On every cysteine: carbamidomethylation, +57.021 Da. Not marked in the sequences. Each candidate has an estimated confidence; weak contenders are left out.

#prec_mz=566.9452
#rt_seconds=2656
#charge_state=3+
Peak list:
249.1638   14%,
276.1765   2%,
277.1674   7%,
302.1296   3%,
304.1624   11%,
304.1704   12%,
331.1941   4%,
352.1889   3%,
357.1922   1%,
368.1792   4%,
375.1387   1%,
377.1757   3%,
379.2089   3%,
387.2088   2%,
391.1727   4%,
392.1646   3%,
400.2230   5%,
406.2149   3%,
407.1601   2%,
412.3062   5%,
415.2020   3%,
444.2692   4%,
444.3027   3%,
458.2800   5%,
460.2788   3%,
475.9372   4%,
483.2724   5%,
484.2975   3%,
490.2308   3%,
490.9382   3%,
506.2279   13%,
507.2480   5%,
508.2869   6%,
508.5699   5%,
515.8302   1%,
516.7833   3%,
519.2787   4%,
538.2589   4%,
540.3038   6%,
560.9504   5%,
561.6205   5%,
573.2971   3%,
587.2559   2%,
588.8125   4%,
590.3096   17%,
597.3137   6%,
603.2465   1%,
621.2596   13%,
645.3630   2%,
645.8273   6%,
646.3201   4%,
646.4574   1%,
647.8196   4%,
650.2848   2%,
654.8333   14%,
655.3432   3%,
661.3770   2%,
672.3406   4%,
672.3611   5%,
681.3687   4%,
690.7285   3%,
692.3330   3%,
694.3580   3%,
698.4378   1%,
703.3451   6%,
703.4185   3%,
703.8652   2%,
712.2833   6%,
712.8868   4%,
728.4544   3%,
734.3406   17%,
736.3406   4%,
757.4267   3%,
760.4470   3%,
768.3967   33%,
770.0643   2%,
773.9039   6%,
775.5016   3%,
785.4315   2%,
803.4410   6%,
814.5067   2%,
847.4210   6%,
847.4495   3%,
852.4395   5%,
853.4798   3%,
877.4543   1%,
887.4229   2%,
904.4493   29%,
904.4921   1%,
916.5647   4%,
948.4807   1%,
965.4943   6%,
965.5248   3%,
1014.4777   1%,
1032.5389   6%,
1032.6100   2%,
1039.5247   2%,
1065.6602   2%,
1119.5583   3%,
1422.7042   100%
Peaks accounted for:
  304.16 y2
  506.23 y4
  621.26 y5
  734.34 y6
  847.42 y7
  904.45 y8
  1032.54 y9
  516.78 y9^2
  590.31 y10^2
  654.83 y11^2
  1422.70 y12
  768.40 y13^2
  852.44 b7
  965.52 b8
  483.27 b8^2
  597.31 b10^2
  603.25 y5-H2O
  302.13 y5-H2O^2
  415.20 y7-H2O^2
  887.42 y8-NH3
  645.83 y11-H2O^2
  646.32 y11-NH3^2
  703.35 y12-NH3^2
  650.28 b5-NH3
  948.48 b8-NH3
  588.81 b10-NH3^2
  249.16 a2
  560.95 precursor-H2O^3
Assignment: YLNEFKGLLDSDER (secure, 99%)
Calculated monoisotopic mass: 1697.8261 Da; Mass error: -7.2 ppm; Precursor neutral mass: 1697.814 Da; Stretches of unproven order: S11-D12, E13-R14

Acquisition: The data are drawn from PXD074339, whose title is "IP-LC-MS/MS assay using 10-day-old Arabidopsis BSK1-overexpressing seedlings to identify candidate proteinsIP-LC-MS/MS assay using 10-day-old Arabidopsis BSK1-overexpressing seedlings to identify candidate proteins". Source organism: Arabidopsis thaliana. The study seeks proteins that interact with the kinase BSK1 in Arabidopsis. Sample conditions: material: seedlings; time: 10 days; extract: anti-GFP immunoprecipitation. The peptides result from digestion with trypsin. Run on timsTOF Pro, fragmented with CID.